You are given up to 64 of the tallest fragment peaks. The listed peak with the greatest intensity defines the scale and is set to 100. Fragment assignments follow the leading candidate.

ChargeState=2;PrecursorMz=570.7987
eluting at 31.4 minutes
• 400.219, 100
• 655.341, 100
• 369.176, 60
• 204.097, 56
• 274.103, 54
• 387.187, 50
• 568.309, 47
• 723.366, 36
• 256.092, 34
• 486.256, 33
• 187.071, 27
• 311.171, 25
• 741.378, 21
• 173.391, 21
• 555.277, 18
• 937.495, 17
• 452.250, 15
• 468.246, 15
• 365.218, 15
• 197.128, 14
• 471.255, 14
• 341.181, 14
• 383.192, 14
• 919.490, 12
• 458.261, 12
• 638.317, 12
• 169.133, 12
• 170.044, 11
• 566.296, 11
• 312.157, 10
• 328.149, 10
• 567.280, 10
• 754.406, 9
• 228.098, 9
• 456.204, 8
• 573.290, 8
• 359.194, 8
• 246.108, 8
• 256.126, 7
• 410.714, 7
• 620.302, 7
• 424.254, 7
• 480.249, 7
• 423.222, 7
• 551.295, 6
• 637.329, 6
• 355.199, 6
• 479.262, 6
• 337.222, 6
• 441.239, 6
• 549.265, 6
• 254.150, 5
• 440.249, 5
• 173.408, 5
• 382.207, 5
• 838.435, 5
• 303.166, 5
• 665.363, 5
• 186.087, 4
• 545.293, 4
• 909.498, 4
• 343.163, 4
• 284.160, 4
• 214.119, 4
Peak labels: y2 (204.10), y3 (303.17), y4 (400.22), y5 (471.26), y6 (568.31), y7 (655.34), y8 (754.41), b3 (274.10), b4 (387.19), b5 (486.26), b6 (573.29), b8 (741.38), b9 (838.44), b10 (937.50), y2-H2O (186.09), y2-NH3 (187.07), y4-H2O (382.21), y4-NH3 (383.19), y7-H2O (637.33), y7-NH3 (638.32), b3-H2O (256.09), b4-H2O (369.18), b5-H2O (468.25), b6-H2O (555.28), b8-H2O (723.37), b10-H2O (919.49), a3 (246.11), a4 (359.19), a5 (458.26), a6 (545.29), a10 (909.50), internal-PV-CO (169.13), internal-PV (197.13), internal-VN (214.12), internal-VSP (284.16), internal-PVN (311.17), internal-VSPA (355.20), internal-PAPV (365.22), internal-PAPVN (479.26)
Rank 1: DGTLVSPAPVNA
Reliability: 99%
Mods: none
Formula: C49H81N13O18
Cleavages seen: 8 of 11
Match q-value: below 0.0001
From protein: NMT1/THI5 like protein (FEAC_16880, A0A0D8FTJ8)
Taxon: Ferrimicrobium acidiphilum
Measured neutral mass: 1139.583 Da
Cleavage: one end was not made by the enzyme

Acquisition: Biological source: Ferrimicrobium acidiphilum DSM 19497. The protease here was trypsin. The spectra come from Orbitrap Fusion, and fragmentation was by HCD.